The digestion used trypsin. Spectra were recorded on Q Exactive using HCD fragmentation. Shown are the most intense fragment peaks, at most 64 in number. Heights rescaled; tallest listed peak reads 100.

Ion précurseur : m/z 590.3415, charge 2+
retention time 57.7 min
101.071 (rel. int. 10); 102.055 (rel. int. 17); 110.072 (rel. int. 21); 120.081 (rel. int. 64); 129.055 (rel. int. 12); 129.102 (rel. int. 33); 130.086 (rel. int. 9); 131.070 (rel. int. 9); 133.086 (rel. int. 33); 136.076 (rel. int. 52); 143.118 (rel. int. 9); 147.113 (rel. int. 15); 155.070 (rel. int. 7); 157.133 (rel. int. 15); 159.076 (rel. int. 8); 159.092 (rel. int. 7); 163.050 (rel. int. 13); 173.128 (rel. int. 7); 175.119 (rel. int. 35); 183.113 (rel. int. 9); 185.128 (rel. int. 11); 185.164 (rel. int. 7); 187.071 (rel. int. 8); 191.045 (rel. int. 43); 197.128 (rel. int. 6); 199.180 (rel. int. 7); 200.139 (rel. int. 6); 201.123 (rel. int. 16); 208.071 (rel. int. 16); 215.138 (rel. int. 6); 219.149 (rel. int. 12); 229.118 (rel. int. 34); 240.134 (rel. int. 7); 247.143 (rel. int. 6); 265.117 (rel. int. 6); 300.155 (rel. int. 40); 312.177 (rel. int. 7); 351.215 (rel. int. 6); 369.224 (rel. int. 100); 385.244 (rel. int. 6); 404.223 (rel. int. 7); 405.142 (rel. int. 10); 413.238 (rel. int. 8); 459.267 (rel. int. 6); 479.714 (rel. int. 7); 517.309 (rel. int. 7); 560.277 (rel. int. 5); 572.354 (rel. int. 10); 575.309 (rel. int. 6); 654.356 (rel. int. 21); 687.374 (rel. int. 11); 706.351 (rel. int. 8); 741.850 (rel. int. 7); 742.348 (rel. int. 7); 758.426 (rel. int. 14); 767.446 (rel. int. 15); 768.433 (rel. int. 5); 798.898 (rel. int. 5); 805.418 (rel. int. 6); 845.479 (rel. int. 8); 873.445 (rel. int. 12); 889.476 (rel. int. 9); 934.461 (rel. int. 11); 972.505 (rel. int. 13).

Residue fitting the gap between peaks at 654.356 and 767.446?
The match is leucine or isoleucine (L/I): gap 113.090, residue mass 113.084.

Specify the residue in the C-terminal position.
R, arginine.

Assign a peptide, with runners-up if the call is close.
IDALLAVDPPR
Reliability: confident

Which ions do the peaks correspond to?
  175.119 y1
  369.224 y3
  654.356 y6
  767.446 y7
  229.118 b2
  300.155 b3
  413.238 b4
  351.215 y3-H2O
  201.123 a2
  385.244 a4

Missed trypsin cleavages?
Zero missed sites.

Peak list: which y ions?
y1, y3, y6 and y7.